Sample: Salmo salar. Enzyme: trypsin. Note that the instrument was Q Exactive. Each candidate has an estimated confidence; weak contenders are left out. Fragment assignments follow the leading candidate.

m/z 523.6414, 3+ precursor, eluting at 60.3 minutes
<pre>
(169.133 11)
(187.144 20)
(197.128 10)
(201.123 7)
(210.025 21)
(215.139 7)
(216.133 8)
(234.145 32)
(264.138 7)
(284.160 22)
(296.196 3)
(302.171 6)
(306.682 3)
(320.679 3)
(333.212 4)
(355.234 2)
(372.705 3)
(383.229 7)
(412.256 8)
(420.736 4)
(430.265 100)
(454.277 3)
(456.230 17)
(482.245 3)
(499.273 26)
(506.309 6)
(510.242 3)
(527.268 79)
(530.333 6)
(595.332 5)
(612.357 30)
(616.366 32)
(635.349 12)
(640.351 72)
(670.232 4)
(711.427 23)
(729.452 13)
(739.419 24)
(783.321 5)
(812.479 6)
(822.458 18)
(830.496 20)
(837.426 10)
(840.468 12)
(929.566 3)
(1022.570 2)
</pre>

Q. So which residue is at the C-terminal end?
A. Lysine, i.e. K.

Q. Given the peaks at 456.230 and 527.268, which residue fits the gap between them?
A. A difference of 71.038 is observed; it matches alanine (A), residue mass 71.037.

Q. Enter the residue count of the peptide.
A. 15 amino acid residues.

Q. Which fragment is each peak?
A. y2 +SK at 234.15, y3 +V at 333.21, y4 +P at 430.27, y6 +SV at 616.37, y7 +L at 729.45, y8 +T at 830.50, y9 +V at 929.57, b4 at 456.23, b5 +A at 527.27, b5^2 at 264.14, b6 +L at 640.35, b6^2 at 320.68, b7 +V at 739.42, b8 +T at 840.47, b8^2 at 420.74, y2-H2O at 216.13, y4-H2O at 412.26, y8-H2O at 812.48, b5-NH3 at 510.24, b8-H2O at 822.46, b10-H2O at 1022.57, a5 at 499.27, a6 at 612.36, a7 at 711.43, internal-VP-CO at 169.13, internal-TL-CO at 187.14, internal-VP at 197.13, internal-VT at 201.12, internal-TL at 215.14, internal-SVP at 284.16, internal-VPV at 296.20, internal-TLS at 302.17, internal-SVPV at 383.23

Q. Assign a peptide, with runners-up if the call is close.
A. RQGNALVTLSVPVSK, probability 99%

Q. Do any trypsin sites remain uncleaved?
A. 1 left uncut: after R1.

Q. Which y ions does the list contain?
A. y2, y3, y4, y6, y7, y8 and y9.

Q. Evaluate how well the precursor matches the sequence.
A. The theoretical value, m/z 523.6421, yields a relative error of -1.4 ppm.

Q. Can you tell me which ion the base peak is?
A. The m/z 430.265 peak is y4, meaning the last 4 residues (PVSK), charge 1+.